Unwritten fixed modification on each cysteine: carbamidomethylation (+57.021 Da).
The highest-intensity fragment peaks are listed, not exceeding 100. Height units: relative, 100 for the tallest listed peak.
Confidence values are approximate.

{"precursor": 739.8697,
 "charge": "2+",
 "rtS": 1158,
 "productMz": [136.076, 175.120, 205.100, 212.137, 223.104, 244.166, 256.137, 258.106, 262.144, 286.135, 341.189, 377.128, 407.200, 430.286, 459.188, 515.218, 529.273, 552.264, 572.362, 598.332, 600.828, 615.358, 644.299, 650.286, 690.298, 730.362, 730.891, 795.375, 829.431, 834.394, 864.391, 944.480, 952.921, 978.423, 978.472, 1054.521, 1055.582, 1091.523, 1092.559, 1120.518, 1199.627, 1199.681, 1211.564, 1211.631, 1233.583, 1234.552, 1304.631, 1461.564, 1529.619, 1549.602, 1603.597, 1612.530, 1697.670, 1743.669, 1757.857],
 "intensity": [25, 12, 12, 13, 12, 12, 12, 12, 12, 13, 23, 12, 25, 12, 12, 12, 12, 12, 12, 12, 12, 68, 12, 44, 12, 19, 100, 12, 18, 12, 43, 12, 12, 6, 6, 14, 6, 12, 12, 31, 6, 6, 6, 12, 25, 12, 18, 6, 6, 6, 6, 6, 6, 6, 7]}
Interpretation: SYRQDVDNAALAR, almost certain, 99%
Modifications: none
Molecular formula: C61H99N21O22
Calculated monoisotopic mass: 1477.7274 Da
Matched intensity: 42%
Backbone bonds with an ion: 8 of 12
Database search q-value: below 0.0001
Measured neutral mass: 1477.725 Da
Marked peaks: 175.120: y1 +R; 615.358: y6; 944.480: y9 +DVD; 407.200: b3 +SYR; 650.286: b5 +QD; 864.391: b7 +VD; 978.423: b8 +N; 1120.518: b10 +AA; 1233.583: b11 +L; 1304.631: b12 +A; 598.332: y6-NH3; 1054.521: y10-H2O; 1211.631: y11-NH3; 644.299: b12-NH3++; 223.104: a2; 136.076: immonium Y

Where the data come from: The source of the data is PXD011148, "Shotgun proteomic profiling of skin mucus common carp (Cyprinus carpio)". The sample originates from Cyprinus carpio. Recorded for this sample: material: skin mucus; treatment: Ichthyophthirius multifiliis exposure by cohabitation; time: 1 day post-exposure; group: exposed 1 day. The proteins were cleaved with trypsin. Data were collected on TripleTOF 5600.